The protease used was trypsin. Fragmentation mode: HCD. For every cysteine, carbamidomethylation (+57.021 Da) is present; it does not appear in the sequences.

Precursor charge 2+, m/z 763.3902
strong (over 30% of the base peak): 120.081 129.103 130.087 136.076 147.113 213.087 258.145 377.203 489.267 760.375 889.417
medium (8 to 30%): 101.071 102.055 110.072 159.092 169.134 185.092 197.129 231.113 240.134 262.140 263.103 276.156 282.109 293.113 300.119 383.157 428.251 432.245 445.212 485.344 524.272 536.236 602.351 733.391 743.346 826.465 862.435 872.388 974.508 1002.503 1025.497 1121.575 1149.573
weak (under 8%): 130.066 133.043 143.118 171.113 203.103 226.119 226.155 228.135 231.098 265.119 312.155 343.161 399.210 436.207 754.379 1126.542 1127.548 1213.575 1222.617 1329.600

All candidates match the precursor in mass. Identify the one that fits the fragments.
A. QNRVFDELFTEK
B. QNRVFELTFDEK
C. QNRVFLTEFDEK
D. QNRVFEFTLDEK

Choose A, QNRVFDELFTEK. b and y ions matched in the spectrum: 10 for A, 4 for B, 4 for C and 4 for D.

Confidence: 99%
Peaks accounted for: {"101.071": "a1", "102.055": "imm. E", "120.081": "imm. F", "129.103": "y1-H2O", "130.087": "y1-NH3", "147.113": "y1", "203.103": "internal TE-CO", "213.087": "internal TE-H2O", "231.098": "internal TE", "258.145": "y2-H2O", "263.103": "internal FD", "276.156": "y2", "377.203": "y3", "399.210": "b3", "436.207": "b7-H2O++", "445.212": "b7++", "524.272": "y4", "743.346": "b6-NH3", "754.379": "p-H2O++", "760.375": "b6", "872.388": "b7-NH3", "889.417": "b7", "974.508": "a8", "1002.503": "b8", "1121.575": "a9", "1149.573": "b9"}
Probably co-isolated: VPDSTYEMIGGLDK (2+), giving b2 197.129, y2 262.140, b3 312.155, y4 432.245, y5 489.267, y6 602.351, y7 733.391, y8 862.435, y9 1025.497, y10 1126.542, y11 1213.575